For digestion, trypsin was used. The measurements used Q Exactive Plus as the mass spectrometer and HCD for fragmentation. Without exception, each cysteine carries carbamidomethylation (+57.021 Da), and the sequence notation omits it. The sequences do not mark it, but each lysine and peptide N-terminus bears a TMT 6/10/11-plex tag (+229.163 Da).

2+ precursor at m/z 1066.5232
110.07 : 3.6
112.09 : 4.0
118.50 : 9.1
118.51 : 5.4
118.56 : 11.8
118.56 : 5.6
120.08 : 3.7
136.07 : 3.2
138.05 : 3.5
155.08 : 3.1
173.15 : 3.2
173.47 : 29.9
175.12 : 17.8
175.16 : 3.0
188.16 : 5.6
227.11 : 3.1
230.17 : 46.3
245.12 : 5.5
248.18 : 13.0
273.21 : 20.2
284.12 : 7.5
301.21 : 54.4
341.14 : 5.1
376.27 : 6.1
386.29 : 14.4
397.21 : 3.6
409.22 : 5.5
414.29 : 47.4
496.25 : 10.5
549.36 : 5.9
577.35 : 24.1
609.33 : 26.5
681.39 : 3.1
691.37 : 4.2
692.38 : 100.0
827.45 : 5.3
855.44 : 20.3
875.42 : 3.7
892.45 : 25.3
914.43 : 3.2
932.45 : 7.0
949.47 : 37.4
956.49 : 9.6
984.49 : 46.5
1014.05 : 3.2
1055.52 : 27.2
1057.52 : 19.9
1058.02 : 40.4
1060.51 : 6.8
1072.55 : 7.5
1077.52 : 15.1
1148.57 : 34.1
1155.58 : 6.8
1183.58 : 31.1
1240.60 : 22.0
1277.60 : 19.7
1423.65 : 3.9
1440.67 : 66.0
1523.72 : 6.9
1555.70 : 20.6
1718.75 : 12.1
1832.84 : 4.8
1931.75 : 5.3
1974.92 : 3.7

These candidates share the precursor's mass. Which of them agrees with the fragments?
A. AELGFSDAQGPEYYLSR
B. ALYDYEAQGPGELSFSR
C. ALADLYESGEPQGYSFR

The answer is ALYDYEAQGPGELSFSR, option B.

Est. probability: 99%
Assignments: 692.38 is b_4; 1440.67 is y_13; 301.21 is b_1; 414.29 is b_2; 984.49 is b_6; 230.17 is whole tag; 1058.02 is parent-NH3^2; 949.47 is y_9; 1148.57 is y_11; 1183.58 is b_8; 1055.52 is b_7; 609.33 is y_5; 892.45 is y_8; 577.35 is b_3; 1240.60 is b_9; 1555.70 is y_14; 855.44 is b_5; 273.21 is a_1; 1057.52 is parent-H2O^2; 1277.60 is y_12; 175.12 is y_1; 1077.52 is y_10; 386.29 is a_2; 1718.75 is y_15; 496.25 is y_4; 956.49 is a_6; 284.12 is int(PGE); 932.45 is y_9-NH3; 1523.72 is b_12; 1155.58 is a_8; 1060.51 is y_10-NH3; 549.36 is a_3; 245.12 is y_2-NH3; 409.22 is y_3; 827.45 is a_5; 341.14 is int(GPGE); 112.09 is Imm-R-NH3; 1423.65 is y_13-NH3; 120.08 is Imm-F; 875.42 is y_8-NH3; 397.21 is int(PGEL); 136.07 is Imm-Y; 155.08 is int(GP)